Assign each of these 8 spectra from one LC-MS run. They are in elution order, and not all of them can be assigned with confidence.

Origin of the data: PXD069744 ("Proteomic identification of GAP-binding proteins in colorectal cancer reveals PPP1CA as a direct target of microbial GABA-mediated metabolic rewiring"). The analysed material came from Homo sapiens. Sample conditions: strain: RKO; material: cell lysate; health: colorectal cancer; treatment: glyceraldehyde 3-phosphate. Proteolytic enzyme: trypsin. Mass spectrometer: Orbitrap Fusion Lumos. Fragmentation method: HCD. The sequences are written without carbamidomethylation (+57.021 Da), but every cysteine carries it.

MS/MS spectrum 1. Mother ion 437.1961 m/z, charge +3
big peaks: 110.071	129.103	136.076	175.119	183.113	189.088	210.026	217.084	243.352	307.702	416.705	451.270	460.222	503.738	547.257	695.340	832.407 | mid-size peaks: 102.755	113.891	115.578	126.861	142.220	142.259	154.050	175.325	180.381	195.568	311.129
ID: SESSSHEDYIR
Estimated probability: 99%
Could also be: none found
Molecular formula: C53H80N16O23
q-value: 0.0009
Cleavage: one end was not made by the enzyme
Stretches of unproven order: S1-E2, E7-D8, Y9-I10
Interpreted peaks: 110.071 (imm H), 136.076 (imm Y), 175.119 (y1), 189.088 (a2), 217.084 (b2), 416.705 (y6++), 451.270 (y3), 460.222 (y7++), 503.738 (y8++), 547.257 (y9++), 695.340 (y5), 832.407 (y6)

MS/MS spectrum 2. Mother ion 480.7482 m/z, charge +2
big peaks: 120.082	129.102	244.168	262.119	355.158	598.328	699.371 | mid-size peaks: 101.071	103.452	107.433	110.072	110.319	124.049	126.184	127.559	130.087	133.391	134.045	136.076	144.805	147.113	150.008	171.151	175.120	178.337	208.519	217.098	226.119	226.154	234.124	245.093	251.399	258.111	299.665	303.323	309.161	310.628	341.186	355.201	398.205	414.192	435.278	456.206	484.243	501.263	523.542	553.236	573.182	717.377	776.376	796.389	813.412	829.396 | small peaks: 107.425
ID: FNTPQQ[+0.9840]PK
Estimated probability: 80%
Could also be: FNTPQ[+0.9840]QPK - 15%
These differ only in where the modification sits.
Interpreted peaks for the first candidate: 101.071 (imm Q), 120.082 (imm F), 129.102 (y1-H2O), 130.087 (y1-NH3), 147.113 (y1), 226.119 (internal-PQ), 234.124 (a2), 244.168 (y2), 245.093 (b2-NH3), 258.111 (internal-QQ[+0.9840]), 262.119 (b2), 299.665 (y5++), 341.186 (y6-H2O++), 355.201 (y3-H2O), 398.205 (y7-H2O++), 484.243 (y4-NH3), 501.263 (y4), 598.328 (y5), 699.371 (y6), 796.389 (y7-NH3), 813.412 (y7)

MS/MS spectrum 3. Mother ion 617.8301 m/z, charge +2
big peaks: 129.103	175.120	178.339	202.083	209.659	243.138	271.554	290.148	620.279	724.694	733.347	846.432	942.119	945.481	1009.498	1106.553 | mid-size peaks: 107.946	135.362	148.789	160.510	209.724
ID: KPYLISGADDR
Estimated probability: 99%
Could also be: none found
Molecular formula: C54H87N15O18
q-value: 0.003
Cleavage: one end was not made by the enzyme
Stretches of unproven order: I5-D9
Interpreted peaks: 175.120 (y1), 290.148 (y2), 733.347 (y7), 846.432 (y8), 1009.498 (y9), 1106.553 (y10)

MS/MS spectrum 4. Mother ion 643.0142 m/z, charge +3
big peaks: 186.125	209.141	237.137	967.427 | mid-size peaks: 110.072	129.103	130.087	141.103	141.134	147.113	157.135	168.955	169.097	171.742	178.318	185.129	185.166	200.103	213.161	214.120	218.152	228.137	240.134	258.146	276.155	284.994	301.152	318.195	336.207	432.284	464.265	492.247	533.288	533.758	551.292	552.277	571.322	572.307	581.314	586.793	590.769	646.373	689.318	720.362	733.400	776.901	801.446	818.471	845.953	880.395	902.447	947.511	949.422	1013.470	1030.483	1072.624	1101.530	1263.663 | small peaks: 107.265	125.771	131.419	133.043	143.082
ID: HVVQSISTQQ[+0.9840]EKETIAK
Estimated probability: 95%
Could also be: none found
Molecular formula: C82H139N23O30
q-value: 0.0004
Stretches of unproven order: H1-V2, S7-Q9, E11-E13, T14-I15
Interpreted peaks: 110.072 (imm H), 129.103 (y1-H2O), 130.087 (y1-NH3), 147.113 (y1), 209.141 (a2), 218.152 (y2), 237.137 (b2), 276.155 (b5++), 318.195 (b3-H2O), 336.207 (b3), 432.284 (y4), 464.265 (b4), 533.288 (b5-H2O), 551.292 (b5), 646.373 (b6-H2O), 733.400 (b7-H2O), 801.446 (y7-NH3), 818.471 (y7), 845.953 (y15++), 947.511 (y8), 1263.663 (y11)

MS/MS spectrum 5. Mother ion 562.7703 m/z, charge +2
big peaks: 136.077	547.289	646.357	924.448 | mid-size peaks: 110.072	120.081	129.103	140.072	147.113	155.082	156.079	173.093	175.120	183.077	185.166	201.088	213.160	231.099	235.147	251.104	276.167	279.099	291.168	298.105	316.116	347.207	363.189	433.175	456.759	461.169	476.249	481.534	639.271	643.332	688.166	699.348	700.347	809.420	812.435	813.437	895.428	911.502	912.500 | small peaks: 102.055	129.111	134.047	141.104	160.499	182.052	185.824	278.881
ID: EADYVAQ[+0.9840]ATR
Estimated probability: 99%
Could also be: none found
Molecular formula: C47H73N13O19
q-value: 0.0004
Stretches of unproven order: E1-A2
Interpreted peaks: 102.055 (a1), 136.077 (imm Y), 173.093 (a2), 175.120 (y1), 183.077 (b2-H2O), 201.088 (b2), 251.104 (internal-DY-CO), 276.167 (y2), 279.099 (internal-DY), 298.105 (b3-H2O), 316.116 (b3), 347.207 (y3), 461.169 (b4-H2O), 476.249 (y4), 547.289 (y5), 646.357 (y6), 809.420 (y7), 924.448 (y8)

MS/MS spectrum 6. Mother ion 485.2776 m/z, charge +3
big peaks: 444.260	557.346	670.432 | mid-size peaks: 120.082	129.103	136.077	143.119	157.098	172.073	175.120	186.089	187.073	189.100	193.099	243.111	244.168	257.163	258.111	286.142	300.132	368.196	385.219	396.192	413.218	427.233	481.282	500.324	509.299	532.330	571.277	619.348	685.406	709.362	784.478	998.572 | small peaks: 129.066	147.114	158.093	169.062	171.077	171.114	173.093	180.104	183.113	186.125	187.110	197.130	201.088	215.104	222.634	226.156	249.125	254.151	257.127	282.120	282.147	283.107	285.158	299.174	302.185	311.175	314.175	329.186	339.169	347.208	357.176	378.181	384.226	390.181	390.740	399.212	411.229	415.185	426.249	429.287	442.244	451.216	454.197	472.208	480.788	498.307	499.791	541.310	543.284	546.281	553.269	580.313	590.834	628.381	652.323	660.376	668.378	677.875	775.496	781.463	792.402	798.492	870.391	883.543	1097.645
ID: VGQ[+0.9840]AVDVVGQAGKPK
Estimated probability: 95%
Could also be: none found
Molecular formula: C63H108N18O21
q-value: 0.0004
Stretches of unproven order: G12-K13
Interpreted peaks: 129.103 (a2), 147.114 (y1), 157.098 (b2), 226.156 (y2-H2O), 244.168 (y2), 286.142 (b3), 329.186 (a4), 339.169 (b4-H2O), 357.176 (b4), 384.226 (y8-NH3++), 429.287 (y4), 499.791 (y10++), 500.324 (y5), 543.284 (a6), 553.269 (b6-H2O), 571.277 (b6), 628.381 (y6), 668.378 (y7-NH3), 677.875 (y14++), 685.406 (y7), 784.478 (y8), 883.543 (y9), 998.572 (y10), 1097.645 (y11)

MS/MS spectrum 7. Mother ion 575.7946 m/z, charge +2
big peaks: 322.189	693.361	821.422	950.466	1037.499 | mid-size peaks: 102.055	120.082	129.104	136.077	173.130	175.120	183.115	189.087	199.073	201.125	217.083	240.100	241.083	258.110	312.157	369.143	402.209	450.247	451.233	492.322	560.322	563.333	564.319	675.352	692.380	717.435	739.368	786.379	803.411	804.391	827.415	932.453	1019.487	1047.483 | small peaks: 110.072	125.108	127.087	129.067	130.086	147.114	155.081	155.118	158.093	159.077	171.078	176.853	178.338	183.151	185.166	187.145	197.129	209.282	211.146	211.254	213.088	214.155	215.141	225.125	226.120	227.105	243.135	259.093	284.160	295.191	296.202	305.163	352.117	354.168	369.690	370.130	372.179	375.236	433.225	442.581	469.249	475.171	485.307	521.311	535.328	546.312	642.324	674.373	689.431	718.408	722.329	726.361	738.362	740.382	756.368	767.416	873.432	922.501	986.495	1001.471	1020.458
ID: LSEQELQ[+0.9840]FR
Estimated probability: 80%
Could also be: LSEQ[+0.9840]ELQFR - 20%
These differ only in where the modification sits.
Interpreted peaks for the first candidate: 102.055 (imm E), 120.082 (imm F), 158.093 (y1-NH3), 173.130 (a2), 175.120 (y1), 183.115 (b2-H2O), 189.087 (internal-SE-CO), 199.073 (internal-SE-H2O), 201.125 (b2), 215.141 (internal-EL-CO), 217.083 (internal-SE), 225.125 (internal-EL-H2O), 240.100 (internal-EQ-H2O), 243.135 (internal-EL), 258.110 (internal-EQ), 305.163 (y2-NH3), 312.157 (b3-H2O), 322.189 (y2), 354.168 (internal-ELQ[+0.9840]-H2O), 372.179 (internal-ELQ[+0.9840]), 402.209 (y6-H2O++), 433.225 (y3-H2O), 451.233 (y3), 546.312 (y4-H2O), 564.319 (y4), 675.352 (y5-H2O), 693.361 (y5), 803.411 (y6-H2O), 804.391 (y6-NH3), 821.422 (y6), 932.453 (y7-H2O), 950.466 (y7), 1019.487 (y8-H2O), 1037.499 (y8)

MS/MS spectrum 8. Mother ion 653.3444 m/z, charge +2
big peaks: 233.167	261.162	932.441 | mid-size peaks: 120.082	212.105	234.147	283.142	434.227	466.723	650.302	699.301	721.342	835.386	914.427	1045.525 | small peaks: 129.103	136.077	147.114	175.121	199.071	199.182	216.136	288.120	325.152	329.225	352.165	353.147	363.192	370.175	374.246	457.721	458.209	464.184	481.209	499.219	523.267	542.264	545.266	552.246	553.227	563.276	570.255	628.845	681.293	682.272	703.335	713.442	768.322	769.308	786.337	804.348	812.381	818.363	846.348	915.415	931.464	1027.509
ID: FLIPNASQ[+0.9840]AESK
Estimated probability: 99%
Could also be: none found
Molecular formula: C58H92N14O20
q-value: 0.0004
Stretches of unproven order: F1-L2
Interpreted peaks: 120.082 (imm F), 129.103 (y1-H2O), 147.114 (y1), 212.105 (internal-PN), 216.136 (y2-H2O), 233.167 (a2), 234.147 (y2), 261.162 (b2), 283.142 (internal-PNA), 288.120 (internal-ASQ[+0.9840]), 352.165 (y7-H2O++), 363.192 (y3), 370.175 (internal-PNAS), 374.246 (b3), 434.227 (y4), 457.721 (y9-H2O++), 458.209 (y9-NH3++), 466.723 (y9++), 499.219 (internal-PNASQ[+0.9840]), 523.267 (y10++), 545.266 (y5-H2O), 563.276 (y5), 570.255 (internal-PNASQ[+0.9840]A), 650.302 (y6), 703.335 (y7-H2O), 721.342 (y7), 818.363 (y8-NH3), 835.386 (y8), 914.427 (y9-H2O), 915.415 (y9-NH3), 932.441 (y9), 1027.509 (y10-H2O), 1045.525 (y10)